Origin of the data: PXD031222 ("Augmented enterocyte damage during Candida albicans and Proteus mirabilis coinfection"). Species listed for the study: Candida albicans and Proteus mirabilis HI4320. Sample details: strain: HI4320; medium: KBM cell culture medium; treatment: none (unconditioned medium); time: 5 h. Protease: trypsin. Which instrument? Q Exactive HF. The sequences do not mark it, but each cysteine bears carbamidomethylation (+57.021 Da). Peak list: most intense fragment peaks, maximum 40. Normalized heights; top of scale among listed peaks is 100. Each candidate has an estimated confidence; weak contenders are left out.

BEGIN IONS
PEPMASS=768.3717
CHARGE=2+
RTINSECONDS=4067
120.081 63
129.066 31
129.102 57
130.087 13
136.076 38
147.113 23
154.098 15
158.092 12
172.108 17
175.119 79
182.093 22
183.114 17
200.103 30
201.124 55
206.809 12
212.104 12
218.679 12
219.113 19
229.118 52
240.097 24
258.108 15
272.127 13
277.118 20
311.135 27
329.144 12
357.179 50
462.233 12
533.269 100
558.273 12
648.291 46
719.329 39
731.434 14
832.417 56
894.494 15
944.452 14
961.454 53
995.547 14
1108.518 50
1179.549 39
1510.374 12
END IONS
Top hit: VEQAFELADASAER (0.99)
Chemical formula: C65H102N18O25
Backbone bonds with an ion: 10 of 13
Species: Proteus mirabilis
Residues the ladder does not order: V1-E2, S11-E13
Ions assigned:
imm F: 120.081
y1-NH3: 158.092
int(QA-CO): 172.108
y1: 175.119
int(QA): 200.103
a2: 201.124
int(AF): 219.113
b2: 229.118
int(EQ-H2O): 240.097
int(EQ): 258.108
int(FE): 277.118
int(EQA-H2O): 311.135
int(EQA): 329.144
b3: 357.179
y4: 462.233
y5: 533.269
y6: 648.291
y7: 719.329
y8: 832.417
y9: 961.454
y10: 1108.518
y11: 1179.549